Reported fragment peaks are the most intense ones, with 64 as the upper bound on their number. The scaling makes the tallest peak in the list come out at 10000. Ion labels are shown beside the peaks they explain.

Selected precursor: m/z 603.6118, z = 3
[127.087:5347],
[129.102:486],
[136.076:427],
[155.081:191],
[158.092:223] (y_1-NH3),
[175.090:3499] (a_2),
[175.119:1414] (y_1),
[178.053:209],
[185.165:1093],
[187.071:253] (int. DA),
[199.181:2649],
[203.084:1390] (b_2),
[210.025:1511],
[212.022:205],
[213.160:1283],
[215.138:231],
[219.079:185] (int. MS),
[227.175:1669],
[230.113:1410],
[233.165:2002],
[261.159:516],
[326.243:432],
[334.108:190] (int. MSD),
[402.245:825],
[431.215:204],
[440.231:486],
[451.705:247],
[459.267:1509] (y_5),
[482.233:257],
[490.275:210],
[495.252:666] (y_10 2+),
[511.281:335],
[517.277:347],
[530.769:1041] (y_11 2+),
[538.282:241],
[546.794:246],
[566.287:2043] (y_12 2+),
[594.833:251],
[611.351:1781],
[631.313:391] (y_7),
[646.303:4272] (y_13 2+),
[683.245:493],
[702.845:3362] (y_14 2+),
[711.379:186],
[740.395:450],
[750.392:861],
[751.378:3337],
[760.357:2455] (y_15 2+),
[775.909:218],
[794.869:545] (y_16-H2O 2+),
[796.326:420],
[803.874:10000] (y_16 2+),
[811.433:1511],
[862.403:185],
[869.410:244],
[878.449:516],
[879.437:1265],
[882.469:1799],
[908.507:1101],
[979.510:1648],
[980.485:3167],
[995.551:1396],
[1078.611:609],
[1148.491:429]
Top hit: AMSDLC[Carbamidomethyl]AAAMRGDAAAAR (confidence 99%)
Mods: carbamidomethylation on C6
Molecular formula: C70H121N25O25S3
Monoisotopic mass: 1807.8128 Da
Bond coverage: 10 of 17
From protein: 4-hydroxy-tetrahydrodipicolinate synthase (dapA, Q9I4W3)
Location: 213-230
Precursor neutral mass: 1807.814 Da

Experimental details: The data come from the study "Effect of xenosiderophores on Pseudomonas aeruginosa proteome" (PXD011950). Biological source: Pseudomonas aeruginosa PAO1. Sample conditions: strain: PAO1; material: cell lysate; medium: iron-starvation medium. Protease: trypsin. The experiment used Q Exactive as its mass spectrometer.